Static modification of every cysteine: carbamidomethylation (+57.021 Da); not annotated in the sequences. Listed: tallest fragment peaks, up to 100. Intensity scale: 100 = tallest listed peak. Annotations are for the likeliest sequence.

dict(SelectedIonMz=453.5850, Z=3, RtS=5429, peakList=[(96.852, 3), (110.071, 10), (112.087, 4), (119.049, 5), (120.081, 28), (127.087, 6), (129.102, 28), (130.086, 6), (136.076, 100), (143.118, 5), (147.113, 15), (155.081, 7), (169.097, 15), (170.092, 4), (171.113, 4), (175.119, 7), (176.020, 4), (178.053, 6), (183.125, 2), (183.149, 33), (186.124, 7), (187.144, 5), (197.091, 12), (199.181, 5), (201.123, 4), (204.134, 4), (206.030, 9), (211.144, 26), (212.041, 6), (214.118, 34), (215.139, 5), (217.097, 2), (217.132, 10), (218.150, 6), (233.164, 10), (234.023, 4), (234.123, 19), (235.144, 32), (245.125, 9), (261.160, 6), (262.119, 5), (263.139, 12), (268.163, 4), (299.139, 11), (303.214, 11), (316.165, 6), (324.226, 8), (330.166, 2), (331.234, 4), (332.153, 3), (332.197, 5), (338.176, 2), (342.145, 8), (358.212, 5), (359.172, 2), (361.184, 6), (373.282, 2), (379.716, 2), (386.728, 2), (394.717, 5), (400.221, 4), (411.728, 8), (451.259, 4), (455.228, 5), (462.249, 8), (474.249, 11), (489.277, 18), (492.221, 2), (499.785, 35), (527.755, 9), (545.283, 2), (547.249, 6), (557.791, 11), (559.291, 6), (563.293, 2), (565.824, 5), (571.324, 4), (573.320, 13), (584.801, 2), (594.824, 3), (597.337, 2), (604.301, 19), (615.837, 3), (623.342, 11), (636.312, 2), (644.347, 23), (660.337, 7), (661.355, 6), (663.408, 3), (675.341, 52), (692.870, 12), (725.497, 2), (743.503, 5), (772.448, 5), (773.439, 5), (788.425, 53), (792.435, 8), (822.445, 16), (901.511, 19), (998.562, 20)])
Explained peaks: y1 +K 147.113, y2 +R 303.214, y4 +AD 489.277, y5 +D 604.301, y6 +A 675.341, y6^2 338.176, y7 +I 788.425, y7^2 394.717, y8 +I 901.511, y8^2 451.259, y9 +P 998.562, y9^2 499.785, y10^2 +F 573.320, b2 +VN 214.118, b3 +F 361.184, b5 +PI 571.324, y1-18 129.102, y1-17 130.086, b2-17 197.091, a2 186.124, internal PII 324.226, internal FPI 358.212, internal NFP 359.172, immonium R-17 112.087, immonium F 120.081
Rank 1: VNFPIIADADRK - 0.99
Calculated monoisotopic mass: 1357.7354 Da | Precursor mass error: -1.6 ppm | Bonds covered: 9 of 11 | Protein's organism: Pseudomonas aeruginosa | Measured neutral mass: 1357.733 Da

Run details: In terms of species, the sample is from Pseudomonas aeruginosa PAO1. Experimental condition: strain: PAO1; material: cell lysate; medium: iron-starvation medium. The digesting enzyme was trypsin. MS instrument: Q Exactive.